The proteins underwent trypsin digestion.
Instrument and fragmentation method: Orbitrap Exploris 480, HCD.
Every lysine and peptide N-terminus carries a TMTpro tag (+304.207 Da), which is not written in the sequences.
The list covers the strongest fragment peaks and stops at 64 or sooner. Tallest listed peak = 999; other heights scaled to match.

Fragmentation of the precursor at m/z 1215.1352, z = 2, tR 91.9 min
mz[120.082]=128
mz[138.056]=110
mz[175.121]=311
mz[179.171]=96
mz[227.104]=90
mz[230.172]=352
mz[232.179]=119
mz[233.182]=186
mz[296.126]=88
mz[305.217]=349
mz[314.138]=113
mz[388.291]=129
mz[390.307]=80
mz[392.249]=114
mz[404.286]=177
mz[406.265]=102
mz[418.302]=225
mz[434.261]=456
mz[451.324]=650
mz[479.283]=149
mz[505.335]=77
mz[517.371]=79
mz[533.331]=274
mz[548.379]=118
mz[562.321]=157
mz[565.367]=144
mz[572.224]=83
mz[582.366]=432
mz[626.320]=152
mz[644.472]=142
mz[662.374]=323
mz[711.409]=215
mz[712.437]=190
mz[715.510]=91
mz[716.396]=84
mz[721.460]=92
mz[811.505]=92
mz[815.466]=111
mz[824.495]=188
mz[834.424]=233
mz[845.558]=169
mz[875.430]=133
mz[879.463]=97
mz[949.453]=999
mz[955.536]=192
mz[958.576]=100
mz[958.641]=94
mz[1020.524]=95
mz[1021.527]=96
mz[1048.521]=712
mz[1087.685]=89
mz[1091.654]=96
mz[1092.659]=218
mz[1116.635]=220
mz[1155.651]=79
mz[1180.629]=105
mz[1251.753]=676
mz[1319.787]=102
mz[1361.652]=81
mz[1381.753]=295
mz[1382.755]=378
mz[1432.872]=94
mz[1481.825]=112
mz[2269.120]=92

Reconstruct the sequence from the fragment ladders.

With m/z 1215.1352 and charge 2+, the precursor has a neutral mass of 2428.256 Da.

y ions, from the C-terminus, starting at water plus a proton (19.018):
y1 451.324: +432.306 = K(+304.21)
y2 582.366: +131.042 = M
y3 711.409: +129.043 = E
y4 824.495: +113.086 = L/I
y5 955.536: +131.041 = M
y7 1155.651: +200.115 = a gap that may be L/I + S, or T + V (this step gives no order)
y9 1381.753: +226.102 = a gap that may be E + P (this step gives no order)
Remaining mass between the last y ion and MH+: 1047.51 = an unresolved gap

Reading from the N-terminal end, the b series starts at a proton (1.007):
b1 434.261: +433.254 = E with the terminal +304.21
b2 533.331: +99.070 = V
b3 662.374: +129.043 = E
b5 834.424: +172.050 = a gap that may be D + G (this step gives no order)
b6 949.453: +115.029 = D
b7 1048.521: +99.068 = V
b(n) 1361.652: +313.131 = an unresolved gap

Joining the ladders at b 1361.652 and y 1155.651: 87.03 = S
Joining the ladders at b 1361.652 and y 955.536: 113.08 = L/I

Partial sequence: EVE<172.050>DV<226.102>SLMLEMK. Each L may be isoleucine.

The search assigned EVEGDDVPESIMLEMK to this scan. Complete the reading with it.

172.050: GD, 172.048 by calculation
226.102: PE, 226.095 by calculation
Calculated mass 2428.236 Da; observed 2428.256 Da.

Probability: 0.99
Peak identities:
m/z 227.10: internal-PE
m/z 296.13: internal-PES-H2O
m/z 305.22: intact tag
m/z 314.14: internal-PES
m/z 406.27: a1
m/z 434.26: b1
m/z 451.32: y1
m/z 505.34: a2
m/z 533.33: b2
m/z 582.37: y2
m/z 662.37: b3
m/z 711.41: y3
m/z 824.50: y4
m/z 834.42: b5
m/z 949.45: b6
m/z 955.54: y5
m/z 1020.52: a7
m/z 1021.53: a7 iso1
m/z 1048.52: b7
m/z 1155.65: y7
m/z 1361.65: b10
m/z 1381.75: y9
m/z 1382.76: y9 iso1